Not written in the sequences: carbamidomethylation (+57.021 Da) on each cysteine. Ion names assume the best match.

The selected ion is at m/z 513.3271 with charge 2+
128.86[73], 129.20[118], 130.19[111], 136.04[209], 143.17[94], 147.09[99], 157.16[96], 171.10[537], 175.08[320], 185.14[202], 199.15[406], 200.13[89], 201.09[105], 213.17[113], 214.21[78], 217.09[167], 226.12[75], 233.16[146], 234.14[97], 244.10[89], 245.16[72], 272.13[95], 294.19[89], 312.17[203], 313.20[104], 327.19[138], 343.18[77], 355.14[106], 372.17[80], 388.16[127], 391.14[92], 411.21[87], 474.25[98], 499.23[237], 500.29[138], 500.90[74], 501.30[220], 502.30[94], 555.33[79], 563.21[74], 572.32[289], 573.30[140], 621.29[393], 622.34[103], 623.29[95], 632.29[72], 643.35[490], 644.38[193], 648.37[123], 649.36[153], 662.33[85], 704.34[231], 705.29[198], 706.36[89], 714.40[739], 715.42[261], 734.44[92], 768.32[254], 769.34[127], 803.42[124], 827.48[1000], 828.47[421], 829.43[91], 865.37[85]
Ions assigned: a2 171.10, y1 175.08, b2 199.15, y2-NH3 272.13, b3-H2O 294.19, b3 312.17, y3 388.16, y4 501.30, y4 13C 502.30, y5-NH3 555.33, y5 572.32, y5 13C 573.30, y6 643.35, y6 13C 644.38, y7 714.40, y7 13C 715.42, y8 827.48, y8 13C 828.47
Top hit: VVLAAALVNR, firm, 99%
Molecular formula: C46H84N14O12
Share of listed intensity explained: 50%
Bond coverage: 7 of 9
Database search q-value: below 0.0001
Source protein: Probable 2-phosphosulfolactate phosphatase (comB, Q116L2)
Protein positions: 117-126
Protein's organism: Trichodesmium erythraeum
Observed mass: 1024.640 Da
Order not fixed by the main ion series: V8-N9

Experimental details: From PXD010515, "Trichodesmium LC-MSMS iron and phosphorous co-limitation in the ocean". The sample is from Trichodesmium erythraeum IMS101. Conditions of this sample: strain: IMS101. Digestion enzyme: trypsin. The experiment used Orbitrap Fusion as its mass spectrometer. Low-resolution MS/MS; allow 0.5 m/z on fragment masses.